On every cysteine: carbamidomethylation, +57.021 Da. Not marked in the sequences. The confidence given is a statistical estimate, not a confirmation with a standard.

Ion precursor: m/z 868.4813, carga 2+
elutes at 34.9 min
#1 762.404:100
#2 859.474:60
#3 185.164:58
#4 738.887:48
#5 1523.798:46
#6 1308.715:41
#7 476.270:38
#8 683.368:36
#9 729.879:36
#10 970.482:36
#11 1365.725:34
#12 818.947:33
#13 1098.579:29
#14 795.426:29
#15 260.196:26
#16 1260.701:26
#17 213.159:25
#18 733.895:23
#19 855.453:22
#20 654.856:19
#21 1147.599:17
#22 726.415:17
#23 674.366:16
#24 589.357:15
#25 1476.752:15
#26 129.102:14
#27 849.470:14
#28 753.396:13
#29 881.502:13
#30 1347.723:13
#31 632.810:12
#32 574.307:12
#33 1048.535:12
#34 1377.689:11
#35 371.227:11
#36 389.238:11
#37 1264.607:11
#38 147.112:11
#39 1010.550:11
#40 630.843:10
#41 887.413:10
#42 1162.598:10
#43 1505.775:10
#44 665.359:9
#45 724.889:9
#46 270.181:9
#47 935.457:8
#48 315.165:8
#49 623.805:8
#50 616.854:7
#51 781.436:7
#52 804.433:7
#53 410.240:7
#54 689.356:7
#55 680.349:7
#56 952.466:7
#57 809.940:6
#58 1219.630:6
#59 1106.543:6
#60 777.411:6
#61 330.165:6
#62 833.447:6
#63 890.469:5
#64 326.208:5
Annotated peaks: y1 +K at 147.112, y2 +L at 260.196, y3 +E at 389.238, y4 +S at 476.270, y5 +L at 589.357, y6 +H at 726.415, y7 +E at 855.453, y8 +D at 970.482, y9 +K at 1098.579, y11 +PL at 1308.715, y11++ at 654.856, y12 +G at 1365.725, y12++ at 683.368, y13++ +T at 733.895, y14 +G at 1523.798, y14++ at 762.404, y15++ +I at 818.947, b2 +VI at 213.159, b3 +G at 270.181, b4 +T at 371.227, b9 at 881.502, b10 +E at 1010.550, b11 +H at 1147.599, b11++ at 574.307, b12 +L at 1260.701, b12++ at 630.843, b13 +S at 1347.723, b13++ at 674.366, b14 +E at 1476.752, b14++ at 738.887, b15++ +L at 795.426, y1-H2O at 129.102, y8-H2O at 952.466, y13-H2O++ at 724.889, y14-H2O++ at 753.396, y15-H2O++ at 809.940, b5-H2O at 410.240, b13-H2O++ at 665.359, b14-H2O++ at 729.879, a2 at 185.164, p-H2O++ at 859.474, int(LSE) at 330.165
Plausible peptides:
1. VIGTGPLKDEHLSELK - 99%
Modifications: none
Molecular formula: C77H130N20O25
Calculated mass: 1734.9516 Da
Explained intensity: 85%
Bond coverage: 14 of 15
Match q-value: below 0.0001
Source protein: Cytochrome P450 (SMACR_07680, A0A8S8ZZI7)
Protein positions: 294-309
Species: Sordaria macrospora
Order taken from the database: P6-L7

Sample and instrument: The sample was obtained from Sordaria macrospora. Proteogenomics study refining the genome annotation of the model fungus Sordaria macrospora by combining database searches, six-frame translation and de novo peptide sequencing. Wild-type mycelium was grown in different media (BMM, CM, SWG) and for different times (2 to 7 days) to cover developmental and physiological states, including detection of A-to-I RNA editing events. Conditions of this sample: strain: R19027 (wild type); genotype: wild type; genome: PRJNA391581; material: mycelium; time: 7 days; medium: BMM liquid medium; method: trypsin digestion, pH 8. Protease for the digest: trypsin.